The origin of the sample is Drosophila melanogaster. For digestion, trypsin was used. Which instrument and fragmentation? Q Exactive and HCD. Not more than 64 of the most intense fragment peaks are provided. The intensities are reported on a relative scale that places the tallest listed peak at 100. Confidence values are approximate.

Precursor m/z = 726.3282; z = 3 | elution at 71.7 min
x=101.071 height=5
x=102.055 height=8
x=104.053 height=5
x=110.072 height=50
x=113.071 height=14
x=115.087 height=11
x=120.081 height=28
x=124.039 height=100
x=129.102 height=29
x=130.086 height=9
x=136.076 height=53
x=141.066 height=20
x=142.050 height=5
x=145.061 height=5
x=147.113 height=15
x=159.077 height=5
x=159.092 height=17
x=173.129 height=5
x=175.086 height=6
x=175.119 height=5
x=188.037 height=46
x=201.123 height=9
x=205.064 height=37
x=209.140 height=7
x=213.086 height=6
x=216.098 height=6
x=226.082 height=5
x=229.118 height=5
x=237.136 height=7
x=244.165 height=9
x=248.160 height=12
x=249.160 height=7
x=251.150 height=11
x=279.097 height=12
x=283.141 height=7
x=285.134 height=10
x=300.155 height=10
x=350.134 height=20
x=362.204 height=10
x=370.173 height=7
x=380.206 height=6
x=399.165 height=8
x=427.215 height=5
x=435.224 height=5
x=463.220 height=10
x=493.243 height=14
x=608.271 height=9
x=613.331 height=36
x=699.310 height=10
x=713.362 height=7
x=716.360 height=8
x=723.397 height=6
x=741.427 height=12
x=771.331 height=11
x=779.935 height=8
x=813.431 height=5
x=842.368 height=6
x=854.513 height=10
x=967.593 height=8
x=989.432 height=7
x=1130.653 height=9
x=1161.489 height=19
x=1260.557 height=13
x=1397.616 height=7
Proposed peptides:
* GM[+15.9949]YDAIIHVGDFAYDMNTK, probability 0.99
Formula: C96H141N23O31S2; Matched intensity: 47%; Cleavages seen: 12 of 18; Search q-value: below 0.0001; Neutral mass: 2175.963 Da
Assigned peaks: 104.053: imm M | 110.072: imm H | 120.081: imm F | 129.102: y(1)-H2O | 130.086: y(1)-NH3 | 136.076: imm Y | 141.066: b(2)-CH4SO | 147.113: y(1) | 205.064: b(2) | 248.160: y(2) | 300.155: internal-DAI | 350.134: internal-YDA | 362.204: y(3) | 463.220: internal-YDAI | 493.243: y(4) | 608.271: y(5) | 699.310: y(12)²⁺ | 716.360: b(7)-CH4SO | 771.331: y(6) | 842.368: y(7) | 989.432: y(8) | 1161.489: y(10) | 1260.557: y(11) | 1397.616: y(12)